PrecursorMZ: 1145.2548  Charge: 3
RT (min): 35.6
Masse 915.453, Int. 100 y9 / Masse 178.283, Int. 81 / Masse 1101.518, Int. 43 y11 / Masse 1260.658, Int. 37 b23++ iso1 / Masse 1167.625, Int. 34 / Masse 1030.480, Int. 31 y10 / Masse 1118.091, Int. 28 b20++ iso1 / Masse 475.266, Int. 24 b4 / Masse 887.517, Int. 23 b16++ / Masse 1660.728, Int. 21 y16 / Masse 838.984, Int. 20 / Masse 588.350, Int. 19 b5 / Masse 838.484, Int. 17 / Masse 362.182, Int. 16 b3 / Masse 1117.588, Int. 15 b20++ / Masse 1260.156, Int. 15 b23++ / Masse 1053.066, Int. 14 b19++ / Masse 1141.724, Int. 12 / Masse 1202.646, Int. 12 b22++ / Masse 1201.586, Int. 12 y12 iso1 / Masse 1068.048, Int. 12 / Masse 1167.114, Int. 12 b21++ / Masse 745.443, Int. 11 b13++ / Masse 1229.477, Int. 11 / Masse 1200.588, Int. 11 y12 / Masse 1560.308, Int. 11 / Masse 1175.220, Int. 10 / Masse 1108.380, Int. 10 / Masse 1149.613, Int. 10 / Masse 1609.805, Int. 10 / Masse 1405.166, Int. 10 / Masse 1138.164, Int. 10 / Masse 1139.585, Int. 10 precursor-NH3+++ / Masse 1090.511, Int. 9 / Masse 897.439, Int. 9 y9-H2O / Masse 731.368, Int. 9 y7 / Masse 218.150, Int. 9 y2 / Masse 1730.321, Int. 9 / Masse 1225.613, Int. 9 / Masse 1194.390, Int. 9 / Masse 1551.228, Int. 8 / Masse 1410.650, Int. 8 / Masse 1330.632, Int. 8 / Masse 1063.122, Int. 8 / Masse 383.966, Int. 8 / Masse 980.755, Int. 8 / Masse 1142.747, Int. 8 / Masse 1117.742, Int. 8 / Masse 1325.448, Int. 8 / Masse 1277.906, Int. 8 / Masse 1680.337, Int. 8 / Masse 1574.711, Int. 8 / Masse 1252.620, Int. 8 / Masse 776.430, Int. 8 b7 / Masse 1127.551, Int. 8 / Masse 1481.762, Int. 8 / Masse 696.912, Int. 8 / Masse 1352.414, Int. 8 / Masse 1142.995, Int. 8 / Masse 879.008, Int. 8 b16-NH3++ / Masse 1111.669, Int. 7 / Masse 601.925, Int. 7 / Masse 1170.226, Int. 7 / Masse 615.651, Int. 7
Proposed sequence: [Gln->pyro-Glu]-QLHLLTSKPILYVANVSEDEVADPSGNENVAK, probability 90%
Mods: cyclisation to pyroglutamate on the N-terminus
Monoisotopic mass: 3432.7413 Da
Mass error: +0.4 ppm
Bonds covered: 13 of 31
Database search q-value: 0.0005
Protein match: Ribosome-binding ATPase YchF (ychF, P37518)
Residues whose order the peaks leave open: Q1-H3, T6-S7, K8-V13, A14-V16, S17-D19, P24-S25, G26-V30, A31-K32

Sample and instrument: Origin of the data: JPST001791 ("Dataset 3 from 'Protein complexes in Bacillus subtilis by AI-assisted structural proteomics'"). The sample is from Bacillus subtilis subsp. subtilis str. 168. Cells crosslinked in suspension with DSSO, lysed; soluble proteome fractionated by protein SEC into pools; tryptic digestion; crosslinked peptides enriched by SCX and separated by peptide SEC; Orbitrap Fusion Lumos or Q Exactive HF LC-MS/MS. Recorded for this sample: strain: 168; material: cells, soluble proteome; treatment: in-cell crosslinking with DSSO; extract: crosslinked peptides enriched by cation exchange and size exclusion chromatography. The proteins had been digested by trypsin. Measurements were performed with Orbitrap Fusion Lumos as the instrument.